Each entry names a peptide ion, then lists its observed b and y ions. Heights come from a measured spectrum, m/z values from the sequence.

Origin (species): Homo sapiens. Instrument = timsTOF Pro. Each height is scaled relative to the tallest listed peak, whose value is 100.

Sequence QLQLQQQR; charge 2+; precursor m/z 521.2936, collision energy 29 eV
242.150 34 b2
303.178 37 y2
370.208 41 b3
431.236 17 y3
483.293 30 b4
559.295 60 y4
611.351 44 b5
672.379 100 y5
800.437 48 y6
913.521 4 y7

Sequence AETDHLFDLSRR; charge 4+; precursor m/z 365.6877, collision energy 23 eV
266.172 100 y4^2+
323.685 100 y5^2+
397.219 96 y6^2+
453.761 83 y7^2+
522.291 67 y8^2+
579.804 9 y9^2+
630.328 63 y10^2+
646.363 9 y5
793.432 73 y6

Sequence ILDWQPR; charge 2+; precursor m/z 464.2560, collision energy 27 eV
272.172 22 y2
342.202 43 b3
400.230 12 y3
586.310 100 y4
701.337 96 y5
814.421 28 y6

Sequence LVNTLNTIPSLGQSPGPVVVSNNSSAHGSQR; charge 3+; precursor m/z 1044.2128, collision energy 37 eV
327.203 32 b3
428.250 64 b4
447.231 55 y4
541.334 100 b5
572.758 60 y11^2+
584.290 48 y5
655.377 37 b6
721.361 78 y14^2+
756.425 52 b7
798.398 61 y16^2+
829.391 38 y8
846.924 41 y17^2+
869.509 72 b8
890.440 31 y18^2+
943.434 61 y9
982.980 70 y20^2+
1039.522 30 y21^2+
1131.565 48 y23^2+
1144.509 9 y11
1166.678 57 b11
1188.107 58 y24^2+
1238.631 9 y25^2+
1295.652 92 y26^2+
1342.646 7 y13
1595.788 47 y16

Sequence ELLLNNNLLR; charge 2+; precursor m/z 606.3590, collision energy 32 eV
243.134 100 b2
288.203 66 y2
356.218 72 b3
401.287 66 y3
515.330 73 y4
629.373 97 y5
697.388 64 b6
743.416 60 y6
856.500 78 y7
969.584 66 y8

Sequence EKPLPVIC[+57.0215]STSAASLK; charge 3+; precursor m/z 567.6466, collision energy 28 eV
258.145 54 b2
347.229 45 y3
355.198 38 b3
418.266 43 y4
462.726 51 y9^2+
468.282 51 b4
469.262 50 b8^2+
489.303 6 y5
519.268 33 y10^2+
565.334 21 b5
576.335 56 y6
617.329 41 y12^2+
664.403 68 b6
677.383 73 y7
721.371 54 b14^2+
764.415 88 y8
777.487 24 b7
777.913 25 b15^2+
786.445 18 y15^2+
924.445 100 y9
937.518 23 b8
1037.530 12 y10

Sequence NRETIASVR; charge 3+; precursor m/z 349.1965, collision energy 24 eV
271.151 62 b2
361.219 89 y3
400.194 54 b3
432.257 100 y4
466.270 55 y8^2+
501.242 31 b4
545.341 19 y5
614.326 19 b5
646.388 17 y6

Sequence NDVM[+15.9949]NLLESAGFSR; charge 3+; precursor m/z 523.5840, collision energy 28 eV
262.151 74 y2
329.146 84 b3
409.219 64 y3
466.241 26 y4
476.181 100 b4
537.278 76 y5
590.224 49 b5
624.310 51 y6
703.308 50 b6
753.353 24 y7
816.392 28 b7
866.437 44 y8
979.521 28 y9

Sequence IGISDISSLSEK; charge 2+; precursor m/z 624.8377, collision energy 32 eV
276.155 36 y2
284.197 25 b3
363.187 25 y3
476.271 23 y4
486.256 37 b5
563.304 31 y5
599.340 23 b6
650.336 100 y6
763.420 50 y7
773.404 26 b8
878.447 43 y8
965.479 59 y9
973.520 5 b10
1078.563 22 y10
1102.563 10 b11
1135.584 32 y11

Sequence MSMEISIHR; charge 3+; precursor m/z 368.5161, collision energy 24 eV
312.178 77 y2
425.262 87 y3
443.234 100 y7^2+
512.294 66 y4
625.378 89 y5
754.421 19 y6

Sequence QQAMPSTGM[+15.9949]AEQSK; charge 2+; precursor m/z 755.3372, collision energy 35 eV
257.124 59 b2
328.162 25 b3
459.202 100 b4
562.283 77 y5
766.340 44 y7
867.388 61 y8
1051.472 80 y10

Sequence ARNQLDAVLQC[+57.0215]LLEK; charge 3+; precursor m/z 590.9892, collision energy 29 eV
385.201 89 b7^2+
698.358 68 b6
715.390 58 y12^2+
769.395 100 b7
790.413 90 y6
868.464 83 b8
903.497 79 y7
1073.602 45 y9

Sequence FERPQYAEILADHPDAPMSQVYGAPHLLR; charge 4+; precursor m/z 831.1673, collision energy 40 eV
269.677 69 y4^2+
318.203 84 y5^2+
433.219 64 b3
446.719 68 b7^2+
511.241 100 b8^2+
538.346 58 y4
620.844 55 y11^2+
624.325 56 b10^2+
635.399 50 y5
706.436 53 y6
763.457 76 y7
785.886 19 b13^2+
891.926 55 b15^2+
892.431 96 b7
926.521 55 y8
927.444 81 b16^2+
1021.474 39 b8
1025.589 15 y9
1041.491 71 b18^2+
1085.007 42 b19^2+
1149.036 45 b20^2+
1151.094 38 y21^2+
1153.648 31 y10
1198.571 37 b21^2+
1240.680 31 y11
1247.642 31 b10
1280.102 42 b22^2+
1318.679 57 b11
1332.666 21 y24^2+